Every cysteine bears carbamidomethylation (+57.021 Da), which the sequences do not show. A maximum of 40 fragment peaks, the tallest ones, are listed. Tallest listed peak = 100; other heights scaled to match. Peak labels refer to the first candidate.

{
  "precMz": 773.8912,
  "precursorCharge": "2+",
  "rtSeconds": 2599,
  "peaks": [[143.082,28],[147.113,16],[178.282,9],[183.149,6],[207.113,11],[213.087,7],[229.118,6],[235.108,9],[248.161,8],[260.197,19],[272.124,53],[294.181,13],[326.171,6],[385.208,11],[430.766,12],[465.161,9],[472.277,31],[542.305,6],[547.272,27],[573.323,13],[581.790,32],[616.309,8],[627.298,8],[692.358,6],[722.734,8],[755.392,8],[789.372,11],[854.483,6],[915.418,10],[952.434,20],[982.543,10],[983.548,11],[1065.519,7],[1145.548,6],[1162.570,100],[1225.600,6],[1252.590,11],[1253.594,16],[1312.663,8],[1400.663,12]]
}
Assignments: 147.11 (y(1) +K), 248.16 (y(2) +T), 547.27 (y(5) +PSD), 789.37 (y(7) +NQ), 952.43 (y(8) +Y), 1065.52 (y(9) +L), 1162.57 (y(10) +P), 581.79 (y(10) 2+), 143.08 (b(1) +(+43.01)-V), 272.12 (b(2) +E), 385.21 (b(3) +L), 1400.66 (b(12)), 1145.55 (y(10)-NH3), 616.31 (PLYNQ internal)
Top candidate: (+43.01)-VELPLYNQPSDTK
Est. probability: 0.85
Alternative assignments: other [0.15]
Modified residues: carbamylation on the N-terminus; Calculated monoisotopic mass: 1545.7675 Da; Error: +0.2 ppm; Matched intensity: 56%; Bond coverage: 9 of 12; Precursor neutral mass: 1545.768 Da; Order not shown by the fragments: N7-Q8, P9-D11

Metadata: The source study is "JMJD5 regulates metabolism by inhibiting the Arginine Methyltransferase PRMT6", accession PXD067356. The study covers Homo sapiens and Mus musculus. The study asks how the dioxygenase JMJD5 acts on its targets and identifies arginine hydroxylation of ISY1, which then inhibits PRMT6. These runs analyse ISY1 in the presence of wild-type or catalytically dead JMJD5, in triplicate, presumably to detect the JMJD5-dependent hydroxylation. The sample: genotype: JMJD5 wild type. The protease here was trypsin. The spectra come from Orbitrap Fusion Lumos, and fragmentation was by HCD.